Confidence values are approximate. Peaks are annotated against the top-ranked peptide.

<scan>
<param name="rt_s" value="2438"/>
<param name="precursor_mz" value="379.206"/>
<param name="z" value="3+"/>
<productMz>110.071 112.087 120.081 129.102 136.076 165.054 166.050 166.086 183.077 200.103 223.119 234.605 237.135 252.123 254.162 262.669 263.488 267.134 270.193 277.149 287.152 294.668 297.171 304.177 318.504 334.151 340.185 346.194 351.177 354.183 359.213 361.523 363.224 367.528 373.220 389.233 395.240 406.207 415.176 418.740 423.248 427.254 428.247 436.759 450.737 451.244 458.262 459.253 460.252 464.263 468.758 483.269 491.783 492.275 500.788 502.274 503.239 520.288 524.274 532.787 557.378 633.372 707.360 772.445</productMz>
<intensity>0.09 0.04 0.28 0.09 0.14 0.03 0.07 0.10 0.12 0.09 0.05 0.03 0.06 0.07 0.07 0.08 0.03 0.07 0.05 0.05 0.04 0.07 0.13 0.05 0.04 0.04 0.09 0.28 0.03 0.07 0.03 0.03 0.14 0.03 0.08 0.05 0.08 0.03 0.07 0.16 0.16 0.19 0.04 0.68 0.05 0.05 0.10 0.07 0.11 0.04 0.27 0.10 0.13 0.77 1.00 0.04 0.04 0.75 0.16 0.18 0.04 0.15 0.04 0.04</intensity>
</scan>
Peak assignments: 166.086 y1+ +F, 267.134 y2+ +T, 520.288 y4+ +PR, 633.372 y5+ +L, 395.240 y6++ +R, 468.758 y7++ +M[Oxidation], 532.787 y8++ +Q, 200.103 b2+ +AQ, 503.239 b4+ +M[Oxidation]R, 252.123 b4++, 406.207 y3-NH3+, 502.274 y4-H2O+, 772.445 y6-NH3+, 436.759 y7-CH4SO++, 500.788 y8-CH4SO++, 524.274 y8-NH3++, 183.077 b2-NH3+, 112.087 R-NH3 immonium, 120.081 F immonium
Peptide candidates:
1. AQM[Oxidation]RLPRTF (firm)
Mods: oxidation on M3
Formula: C49H82N16O13S
Matched intensity: 50%
Cleavages seen: 7 of 8
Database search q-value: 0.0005
Taxon: Homo sapiens
Neutral mass: 1134.596 Da
Order taken from the database: P6-R7

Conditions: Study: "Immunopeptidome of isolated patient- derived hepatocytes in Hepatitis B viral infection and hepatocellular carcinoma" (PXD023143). organism=Homo sapiens. Sample details: extract: HLA-I bound peptides (immunoprecipitation). The experiment did not involve protease digestion of the sample. Acquisition: HCD on Orbitrap Fusion Lumos.